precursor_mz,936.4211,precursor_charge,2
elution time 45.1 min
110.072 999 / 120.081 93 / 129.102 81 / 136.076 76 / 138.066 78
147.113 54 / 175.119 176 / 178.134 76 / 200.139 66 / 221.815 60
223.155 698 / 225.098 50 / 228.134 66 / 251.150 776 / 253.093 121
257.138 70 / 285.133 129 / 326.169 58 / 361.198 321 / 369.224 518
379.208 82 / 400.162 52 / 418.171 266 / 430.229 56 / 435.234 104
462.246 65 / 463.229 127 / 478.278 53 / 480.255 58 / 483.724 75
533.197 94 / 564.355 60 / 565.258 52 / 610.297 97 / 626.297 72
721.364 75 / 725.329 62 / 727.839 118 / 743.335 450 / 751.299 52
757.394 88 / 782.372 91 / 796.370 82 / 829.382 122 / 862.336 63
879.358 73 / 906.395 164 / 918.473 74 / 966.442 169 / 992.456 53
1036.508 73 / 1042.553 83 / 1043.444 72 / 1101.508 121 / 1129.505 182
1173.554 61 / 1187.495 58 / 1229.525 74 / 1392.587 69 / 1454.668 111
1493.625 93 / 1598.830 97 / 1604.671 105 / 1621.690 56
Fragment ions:
- y3 +HFD, 418.171
- y4 +D, 533.197
- y6 +PL, 743.335
- y7 +Y, 906.395
- y10 +GEH, 1229.525
- y11 +Y, 1392.587
- y12 +T, 1493.625
- y13 +Q, 1621.690
- b2 +HL, 251.150
- b3 +Q, 379.208
- b4 +T, 480.255
- b7 +YGE, 829.382
- b8 +H, 966.442
- b8++, 483.724
- b9 +Y, 1129.505
- b9++, 565.258
- b12 +PLD, 1454.668
- b12++, 727.839
- b13++ +H, 796.370
- y3-H2O, 400.162
- y6-H2O, 725.329
- y13-NH3, 1604.671
- b3-H2O, 361.198
- b4-H2O, 462.246
- b4-NH3, 463.229
- b5-NH3, 626.297
- a2, 223.155
- a9, 1101.508
- int. DH-CO, 225.098
- int. DH, 253.093
- int. HF-CO, 257.138
- int. HF, 285.133
- int. PLD, 326.169
- int. PLDHF, 610.297
- imm(H), 110.072
- imm(F), 120.081
- imm(Y), 136.076
Candidates, best first: {"HLQTYGEHYPLDHFD": 0.99}
Modifications: none
Formula: C86H114N22O26
Calculated mass: 1870.8275 Da
Share of listed intensity explained: 72%
Cleavages seen: 10 of 14
Protein's organism: Homo sapiens
Order not fixed by the main ion series: H1-L2, G6-E7, P10-L11, F14-D15

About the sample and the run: Biological source: Homo sapiens. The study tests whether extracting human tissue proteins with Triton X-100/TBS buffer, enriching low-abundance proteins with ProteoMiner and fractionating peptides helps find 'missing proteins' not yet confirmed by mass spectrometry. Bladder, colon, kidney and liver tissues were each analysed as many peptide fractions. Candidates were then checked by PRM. Conditions of this sample: material: liver tissue; method: LC-MS/MS, Q Exactive HF. Ions fragmented via HCD.